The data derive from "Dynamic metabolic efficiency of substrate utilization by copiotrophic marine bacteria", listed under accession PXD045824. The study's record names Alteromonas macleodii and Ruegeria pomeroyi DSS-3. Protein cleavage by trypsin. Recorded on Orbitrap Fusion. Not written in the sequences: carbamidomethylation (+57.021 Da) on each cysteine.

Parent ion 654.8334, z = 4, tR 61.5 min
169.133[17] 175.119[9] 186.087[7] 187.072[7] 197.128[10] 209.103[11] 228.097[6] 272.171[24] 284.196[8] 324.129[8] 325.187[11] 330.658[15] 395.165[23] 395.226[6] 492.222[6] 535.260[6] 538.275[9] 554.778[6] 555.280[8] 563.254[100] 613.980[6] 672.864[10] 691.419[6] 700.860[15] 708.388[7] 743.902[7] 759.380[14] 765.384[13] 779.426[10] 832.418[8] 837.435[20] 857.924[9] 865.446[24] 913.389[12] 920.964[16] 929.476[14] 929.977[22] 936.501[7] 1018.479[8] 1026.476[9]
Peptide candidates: {"HADAPAPVQGDAAAPLRGDDKPATFK": "99%"}
Modifications: none | Formula: C114H178N34O37 | Matched intensity: 67% | Cleavages seen: 14 of 25 | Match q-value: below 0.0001 | From protein: Cytochrome c oxidase, cbb3-type, subunit IV (ccoQ-1, Q5LMN9) | Protein positions: 49-74 | Organism: Ruegeria pomeroyi | Neutral mass: 2615.304 Da
Marked peaks: 169.13 [int(PV-28)], 186.09 [int(QG)], 187.07 [int(AD)], 197.13 [int(PV)], 209.10 [b2], 324.13 [b3], 325.19 [int(PVQ)], 330.66 [b7(2+)], 395.17 [b4], 395.23 [y3], 492.22 [b5], 535.26 [a6], 563.25 [b6], 672.86 [y12(2+)], 691.42 [y6], 708.39 [y13(2+)], 743.90 [y14(2+)], 759.38 [b8], 779.43 [y15(2+)], 865.45 [y17(2+)], 920.96 [y18-17(2+)], 929.48 [y18(2+)], 929.98 [y18(2+) 13C]